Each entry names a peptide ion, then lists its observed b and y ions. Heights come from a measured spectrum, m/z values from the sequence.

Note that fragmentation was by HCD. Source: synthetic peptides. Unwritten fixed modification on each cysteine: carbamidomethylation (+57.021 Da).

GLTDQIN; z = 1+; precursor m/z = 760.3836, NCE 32
pic 133.061 intensité 49 y(1)
pic 171.113 intensité 82 b(2)
pic 246.145 intensité 31 y(2)
pic 272.160 intensité 84 b(3)
pic 387.187 intensité 72 b(4)
pic 515.246 intensité 100 b(5)
pic 628.330 intensité 61 b(6)

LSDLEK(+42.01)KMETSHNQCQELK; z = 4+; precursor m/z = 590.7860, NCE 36
pic 147.113 intensité 87 y(1)
pic 201.123 intensité 100 b(2)
pic 260.197 intensité 55 y(2)
pic 316.150 intensité 28 b(3)
pic 528.748 intensité 41 y(8) 2+
pic 572.264 intensité 9 y(9) 2+
pic 601.622 intensité 9 y(14) 3+
pic 615.282 intensité 8 b(15) 3+
pic 622.788 intensité 8 y(10) 2+
pic 644.637 intensité 7 y(15) 3+
pic 677.329 intensité 25 y(5)
pic 682.331 intensité 40 y(16) 3+
pic 687.309 intensité 22 y(11) 2+
pic 720.674 intensité 11 y(17) 3+
pic 749.684 intensité 50 y(18) 3+
pic 752.830 intensité 54 y(12) 2+
pic 805.387 intensité 12 y(6)
pic 816.877 intensité 60 y(13) 2+
pic 901.930 intensité 42 y(14) 2+
pic 919.430 intensité 49 y(7)
pic 966.451 intensité 11 y(15) 2+
pic 1056.489 intensité 9 y(8)

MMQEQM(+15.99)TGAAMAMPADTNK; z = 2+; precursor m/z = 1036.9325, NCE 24
pic 147.113 intensité 1 y(1)
pic 261.156 intensité 4 y(2)
pic 263.088 intensité 3 b(2)
pic 362.203 intensité 7 y(3)
pic 391.147 intensité 9 b(3)
pic 477.230 intensité 7 y(4)
pic 520.189 intensité 8 b(4)
pic 548.267 intensité 2 y(5)
pic 645.320 intensité 100 y(6)
pic 648.248 intensité 8 b(5)
pic 776.361 intensité 20 y(7)
pic 777.341 intensité 3 y(15) 2+
pic 795.283 intensité 4 b(6)
pic 841.863 intensité 1 y(16) 2+
pic 847.398 intensité 15 y(8)
pic 896.331 intensité 4 b(7)
pic 905.892 intensité 10 y(17) 2+
pic 953.353 intensité 3 b(8)
pic 971.412 intensité 2 y(18) 2+
pic 978.438 intensité 15 y(9)
pic 1024.390 intensité 6 b(9)
pic 1049.475 intensité 15 y(10)
pic 1095.427 intensité 8 b(10)
pic 1120.513 intensité 6 y(11)
pic 1177.534 intensité 18 y(12)
pic 1226.467 intensité 6 b(11)
pic 1278.582 intensité 13 y(13)
pic 1297.504 intensité 11 b(12)
pic 1425.617 intensité 17 y(14)
pic 1428.545 intensité 18 b(13)
pic 1553.676 intensité 9 y(15)
pic 1682.718 intensité 6 y(16)